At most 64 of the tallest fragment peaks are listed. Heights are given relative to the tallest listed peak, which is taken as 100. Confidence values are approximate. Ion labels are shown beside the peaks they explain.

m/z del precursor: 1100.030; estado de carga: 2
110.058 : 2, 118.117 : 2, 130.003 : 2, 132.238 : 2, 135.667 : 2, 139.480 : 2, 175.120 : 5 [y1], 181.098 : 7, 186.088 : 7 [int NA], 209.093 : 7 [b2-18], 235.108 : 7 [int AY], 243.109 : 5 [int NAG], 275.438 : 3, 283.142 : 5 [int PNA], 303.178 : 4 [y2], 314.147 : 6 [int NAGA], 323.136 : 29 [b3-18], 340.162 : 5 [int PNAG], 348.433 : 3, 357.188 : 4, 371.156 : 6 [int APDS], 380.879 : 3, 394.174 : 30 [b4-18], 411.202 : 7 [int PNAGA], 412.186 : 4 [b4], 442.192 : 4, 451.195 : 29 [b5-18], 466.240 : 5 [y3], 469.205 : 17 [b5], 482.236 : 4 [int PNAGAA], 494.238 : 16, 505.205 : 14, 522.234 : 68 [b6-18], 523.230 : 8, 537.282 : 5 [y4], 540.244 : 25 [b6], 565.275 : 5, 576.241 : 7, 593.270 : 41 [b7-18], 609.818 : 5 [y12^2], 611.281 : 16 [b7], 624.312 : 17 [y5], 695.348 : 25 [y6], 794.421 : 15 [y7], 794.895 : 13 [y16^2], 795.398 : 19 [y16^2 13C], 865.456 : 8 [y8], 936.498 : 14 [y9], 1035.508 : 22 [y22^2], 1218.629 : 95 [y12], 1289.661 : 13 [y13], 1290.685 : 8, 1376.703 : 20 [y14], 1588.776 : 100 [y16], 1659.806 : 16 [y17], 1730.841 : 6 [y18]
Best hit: [+42.0106]-SPNAGAAPDSAPGQAAVASAYQR
Certainty: 0.99
Formula: C92H143N29O34; Calculated mass: 2198.0352 Da; Bonds covered: 17 of 22; From protein: Phenylethanolamine N-methyltransferase (PNMT, P11086); Neutral mass: 2198.045 Da; Order not fixed by the main ion series: P2-A4, P8-D9, P12-Q14

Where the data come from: The biological source of the sample is Homo sapiens. Proteins were digested with trypsin. The method of fragmentation was HCD.